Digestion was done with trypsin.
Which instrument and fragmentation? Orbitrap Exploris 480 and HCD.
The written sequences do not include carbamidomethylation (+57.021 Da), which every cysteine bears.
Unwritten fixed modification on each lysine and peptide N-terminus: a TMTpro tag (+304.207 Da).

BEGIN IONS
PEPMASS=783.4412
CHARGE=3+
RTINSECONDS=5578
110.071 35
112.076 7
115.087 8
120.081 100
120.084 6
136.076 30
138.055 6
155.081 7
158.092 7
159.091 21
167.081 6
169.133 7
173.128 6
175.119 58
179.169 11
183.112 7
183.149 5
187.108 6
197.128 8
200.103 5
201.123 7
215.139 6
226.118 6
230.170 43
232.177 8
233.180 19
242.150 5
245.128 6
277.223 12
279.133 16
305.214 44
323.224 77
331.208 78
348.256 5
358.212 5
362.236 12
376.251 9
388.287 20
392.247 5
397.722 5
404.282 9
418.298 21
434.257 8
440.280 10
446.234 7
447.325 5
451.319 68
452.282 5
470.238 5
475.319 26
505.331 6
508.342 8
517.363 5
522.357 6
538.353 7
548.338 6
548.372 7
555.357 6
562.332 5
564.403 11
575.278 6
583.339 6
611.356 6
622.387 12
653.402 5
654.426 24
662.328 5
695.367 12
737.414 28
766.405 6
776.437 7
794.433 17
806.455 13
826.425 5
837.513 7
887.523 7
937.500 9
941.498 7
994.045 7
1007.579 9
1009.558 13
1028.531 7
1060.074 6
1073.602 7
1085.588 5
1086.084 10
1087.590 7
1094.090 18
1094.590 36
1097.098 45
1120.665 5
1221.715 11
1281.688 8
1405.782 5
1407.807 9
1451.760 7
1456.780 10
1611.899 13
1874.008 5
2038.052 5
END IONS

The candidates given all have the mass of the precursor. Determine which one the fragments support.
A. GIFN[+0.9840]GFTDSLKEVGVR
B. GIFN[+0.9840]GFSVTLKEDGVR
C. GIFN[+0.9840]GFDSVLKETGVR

Choice B (GIFN[+0.9840]GFSVTLKEDGVR). How many b and y ions does each candidate match? 16 for A, 23 for B and 16 for C.

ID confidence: almost certain
Identified fragments:
| m/z | ion |
|---|---|
| 120.081 | imm. F |
| 331.208 | y3 |
| 175.119 | y1 |
| 305.214 | tag ion |
| 737.414 | b4 |
| 475.319 | b2 |
| 794.433 | b5 |
| 1611.899 | y12 |
| 806.455 | y12^2+ |
| 1009.558 | b13^2+ |
| 622.387 | b3 |
| 362.236 | b1 |
| 1221.715 | y8 |
| 1407.807 | y10 |
| 1007.579 | y6 |
| 937.500 | y14^2+ |
| 446.234 | y4 |
| 994.045 | y15^2+ |
| 941.498 | b6 |
| 887.523 | b11^2+ |
| 158.092 | y1-NH3 |
| 1028.531 | b7 |
| 575.278 | y5 |
| 611.356 | y8^2+ |
| 447.325 | a2 |
| 1874.008 | y14 |
| 1120.665 | y7 |